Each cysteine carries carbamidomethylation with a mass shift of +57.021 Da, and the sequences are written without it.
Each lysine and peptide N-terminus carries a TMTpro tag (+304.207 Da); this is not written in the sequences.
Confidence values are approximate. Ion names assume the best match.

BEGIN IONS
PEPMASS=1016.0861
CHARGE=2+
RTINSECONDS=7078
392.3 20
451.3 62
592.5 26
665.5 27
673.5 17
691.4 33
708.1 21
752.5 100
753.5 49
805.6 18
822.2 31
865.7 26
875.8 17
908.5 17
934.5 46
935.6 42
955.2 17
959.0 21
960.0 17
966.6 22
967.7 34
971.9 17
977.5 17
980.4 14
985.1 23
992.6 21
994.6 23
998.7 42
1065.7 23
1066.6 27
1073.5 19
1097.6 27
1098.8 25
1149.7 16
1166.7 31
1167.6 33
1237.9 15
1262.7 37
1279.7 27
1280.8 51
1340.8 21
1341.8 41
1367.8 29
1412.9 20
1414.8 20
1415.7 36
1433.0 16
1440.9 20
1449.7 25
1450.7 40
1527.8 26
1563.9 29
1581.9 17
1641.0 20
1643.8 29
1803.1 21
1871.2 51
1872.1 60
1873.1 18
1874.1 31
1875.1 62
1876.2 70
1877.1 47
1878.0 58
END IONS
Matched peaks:
752.5,y4
451.3,y1
753.5,y4 13C
934.5,b6
1450.7,b11-NH3
691.4,b4
1166.7,b8
1563.9,b12-NH3
1097.6,y7
1279.7,b9
665.5,y3
592.5,b3
865.7,y5
1449.7,b11-H2O
1065.7,b7
966.6,y6
1340.8,y9
392.3,b1
805.6,b5
673.5,b4-H2O
Best candidate: SLSVNEMTLSTLK
ID confidence: very high, 99%
Modified residues: only the fixed ones; Elemental formula: C76[13C]14H157N17[15N]4O28S; Theoretical neutral mass: 2030.1579 Da; Precursor mass error: -0.1 ppm; Bonds covered: 10 of 12; Order not fixed by the main ion series: L2-S3, T11-L12

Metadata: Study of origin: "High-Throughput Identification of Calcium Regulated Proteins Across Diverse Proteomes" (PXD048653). The material is from Homo sapiens. The proteins were cleaved with trypsin. The spectra come from Orbitrap Eclipse, and fragmentation was by CID. Expect fragment mass errors of up to 0.5 m/z.